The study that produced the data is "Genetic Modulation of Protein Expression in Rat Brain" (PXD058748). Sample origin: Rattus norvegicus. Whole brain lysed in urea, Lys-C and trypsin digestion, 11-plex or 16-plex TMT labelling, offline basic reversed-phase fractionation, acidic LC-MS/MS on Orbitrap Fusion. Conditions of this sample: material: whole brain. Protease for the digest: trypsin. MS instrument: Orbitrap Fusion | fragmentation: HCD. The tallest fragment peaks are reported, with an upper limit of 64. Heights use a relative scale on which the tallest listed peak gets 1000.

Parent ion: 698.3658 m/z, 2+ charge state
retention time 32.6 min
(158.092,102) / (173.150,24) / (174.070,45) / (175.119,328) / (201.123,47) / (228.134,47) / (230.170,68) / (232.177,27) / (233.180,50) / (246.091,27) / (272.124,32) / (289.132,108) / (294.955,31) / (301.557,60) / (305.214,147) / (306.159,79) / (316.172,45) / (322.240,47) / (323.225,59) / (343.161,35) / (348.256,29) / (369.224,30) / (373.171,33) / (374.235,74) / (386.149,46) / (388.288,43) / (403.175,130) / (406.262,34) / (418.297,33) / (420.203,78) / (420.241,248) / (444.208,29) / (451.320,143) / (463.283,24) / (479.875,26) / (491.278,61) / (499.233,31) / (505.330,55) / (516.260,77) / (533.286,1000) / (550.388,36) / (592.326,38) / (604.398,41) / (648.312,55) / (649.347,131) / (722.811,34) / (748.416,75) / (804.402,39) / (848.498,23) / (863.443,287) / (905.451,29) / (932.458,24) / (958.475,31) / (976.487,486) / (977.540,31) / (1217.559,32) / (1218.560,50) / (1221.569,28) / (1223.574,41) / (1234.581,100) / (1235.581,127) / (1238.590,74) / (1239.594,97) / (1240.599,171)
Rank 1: [+304.2071]-DATGVDINMR (0.99)
PTMs: a TMTpro tag on the N-terminus
Formula: C51[13C]7H99N15[15N]2O20S
Theoretical neutral mass: 1394.7149 Da
Explained intensity: 65%
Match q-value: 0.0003
Source protein: Adenylate cyclase type 2 (Adcy2, P26769)
Position in protein: 373-382
Taxon: Rattus norvegicus
Measured neutral mass: 1394.717 Da
Order not shown by the fragments: none
Assigned peaks:
- 533.286: y_4
- 976.487: y_9
- 175.119: y_1
- 863.443: b_6
- 420.241: b_1
- 305.214: whole tag
- 649.347: b_4
- 403.175: y_3-NH3
- 289.132: y_2-NH3
- 158.092: y_1-NH3
- 306.159: y_2
- 420.203: y_3
- 516.260: y_4-NH3
- 748.416: b_5
- 491.278: b_2
- 648.312: y_5
- 228.134: internal-IN
- 804.402: y_7
- 592.326: b_3
- 343.161: internal-DIN
- 373.171: internal-TGVD
- 272.124: internal-GVD
- 958.475: y_9-H2O
- 905.451: y_8
- 246.091: internal-NM
- 463.283: a_2